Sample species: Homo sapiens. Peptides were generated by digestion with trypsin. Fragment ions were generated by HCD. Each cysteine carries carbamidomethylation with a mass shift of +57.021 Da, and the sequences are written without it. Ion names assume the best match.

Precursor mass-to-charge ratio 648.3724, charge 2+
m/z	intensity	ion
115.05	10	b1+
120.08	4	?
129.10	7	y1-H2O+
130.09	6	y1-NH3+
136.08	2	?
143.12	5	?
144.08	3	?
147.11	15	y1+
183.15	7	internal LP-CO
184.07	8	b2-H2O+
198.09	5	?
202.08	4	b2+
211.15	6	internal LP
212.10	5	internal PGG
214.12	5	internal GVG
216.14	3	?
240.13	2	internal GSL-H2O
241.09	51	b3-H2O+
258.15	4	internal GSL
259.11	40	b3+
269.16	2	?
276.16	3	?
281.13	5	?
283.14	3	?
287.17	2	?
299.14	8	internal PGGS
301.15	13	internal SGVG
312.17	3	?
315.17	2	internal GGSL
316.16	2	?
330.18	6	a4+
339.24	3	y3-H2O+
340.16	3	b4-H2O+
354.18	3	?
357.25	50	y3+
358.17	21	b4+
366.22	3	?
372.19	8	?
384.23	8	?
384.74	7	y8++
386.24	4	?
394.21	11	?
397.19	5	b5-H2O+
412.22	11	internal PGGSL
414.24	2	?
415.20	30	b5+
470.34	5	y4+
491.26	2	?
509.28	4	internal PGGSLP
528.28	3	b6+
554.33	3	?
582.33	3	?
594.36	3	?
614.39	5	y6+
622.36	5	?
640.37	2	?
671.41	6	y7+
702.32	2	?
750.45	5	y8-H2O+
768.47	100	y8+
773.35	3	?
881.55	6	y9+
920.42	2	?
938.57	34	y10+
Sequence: (carb)-ASGVGLPGGSLPIK 99%
Modified residues: carbamylation on the N-terminus
Molecular formula: C57H98N16O18
Error: +4.4 ppm
Bonds covered: 11 of 13
Source protein: LIM domain-binding protein 3 (LDB3, O75112)
Organism: Homo sapiens
Precursor neutral mass: 1294.730 Da